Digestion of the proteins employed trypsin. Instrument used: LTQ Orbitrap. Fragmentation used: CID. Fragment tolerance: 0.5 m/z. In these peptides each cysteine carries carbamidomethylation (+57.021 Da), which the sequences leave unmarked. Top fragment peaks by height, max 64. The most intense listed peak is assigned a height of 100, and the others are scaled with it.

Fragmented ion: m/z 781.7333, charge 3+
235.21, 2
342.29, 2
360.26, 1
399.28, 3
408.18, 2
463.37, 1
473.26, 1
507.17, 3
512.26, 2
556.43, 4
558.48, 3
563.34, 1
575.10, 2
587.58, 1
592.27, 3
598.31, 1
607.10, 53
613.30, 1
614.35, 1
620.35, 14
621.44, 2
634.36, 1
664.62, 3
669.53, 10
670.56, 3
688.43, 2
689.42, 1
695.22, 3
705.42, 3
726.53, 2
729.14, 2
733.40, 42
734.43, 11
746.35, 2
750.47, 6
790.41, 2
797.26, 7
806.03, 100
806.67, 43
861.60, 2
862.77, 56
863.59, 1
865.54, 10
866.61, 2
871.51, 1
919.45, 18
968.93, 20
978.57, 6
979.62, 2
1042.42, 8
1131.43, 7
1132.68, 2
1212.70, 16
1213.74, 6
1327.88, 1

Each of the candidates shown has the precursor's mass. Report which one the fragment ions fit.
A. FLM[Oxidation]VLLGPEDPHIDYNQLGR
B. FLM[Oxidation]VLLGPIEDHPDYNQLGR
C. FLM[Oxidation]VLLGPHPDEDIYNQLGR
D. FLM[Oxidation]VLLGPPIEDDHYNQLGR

Answer: A (FLM[Oxidation]VLLGPEDPHIDYNQLGR). Tally of matched b and y ions: 23 for A, 16 for B, 17 for C and 15 for D.

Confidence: confident, 99%
Annotated peaks:
- 408.18: b3
- 507.17: b4
- 558.48: y9++
- 607.10: y10++
- 620.35: b5
- 621.44: b5 iso1
- 664.62: y11++
- 695.22: y18+++
- 705.42: a6
- 733.40: b6
- 734.43: b6 iso1
- 750.47: y6
- 806.03: y14++
- 862.77: y15++
- 865.54: y7
- 866.61: y7 iso1
- 919.45: y16++
- 968.93: y17++
- 978.57: y8
- 979.62: y8 iso1
- 1042.42: y18++
- 1131.43: b10
- 1212.70: y10
- 1213.74: y10 iso1